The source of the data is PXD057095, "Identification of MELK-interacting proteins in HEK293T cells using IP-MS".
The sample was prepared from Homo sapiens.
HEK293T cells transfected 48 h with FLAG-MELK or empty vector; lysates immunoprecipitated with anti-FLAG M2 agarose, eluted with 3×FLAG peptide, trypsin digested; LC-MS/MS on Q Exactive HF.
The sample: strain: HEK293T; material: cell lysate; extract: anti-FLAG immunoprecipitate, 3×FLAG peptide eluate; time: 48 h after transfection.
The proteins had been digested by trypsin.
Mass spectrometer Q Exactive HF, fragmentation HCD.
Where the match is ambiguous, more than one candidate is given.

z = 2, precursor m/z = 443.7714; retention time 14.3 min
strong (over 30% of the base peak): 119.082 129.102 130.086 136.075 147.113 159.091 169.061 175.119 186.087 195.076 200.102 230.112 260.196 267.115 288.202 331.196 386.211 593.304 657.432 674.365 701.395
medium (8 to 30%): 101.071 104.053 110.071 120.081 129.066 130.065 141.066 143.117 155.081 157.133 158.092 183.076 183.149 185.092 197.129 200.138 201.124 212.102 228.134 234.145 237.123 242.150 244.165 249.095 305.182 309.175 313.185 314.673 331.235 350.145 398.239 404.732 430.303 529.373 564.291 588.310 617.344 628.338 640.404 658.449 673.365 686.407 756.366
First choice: TQQVVAIK - confident, 99%
Molecular formula: C39H71N11O12
Calculated mass: 885.5284 Da
Mass error: -0.1 ppm
From protein: Serine/threonine-protein kinase 26 (STK26, Q9P289)
Neutral mass: 885.528 Da
Ion assignments: 147.11 [y1] | 129.10 [y1-H2O] | 130.09 [y1-NH3] | 230.11 [b2] | 260.20 [y2] | 657.43 [y6] | 331.24 [y3] | 101.07 [imm(Q)] | 529.37 [y5] | 430.30 [y4] | 640.40 [y6-NH3] | 398.24 [int QVVA] | 212.10 [b2-H2O]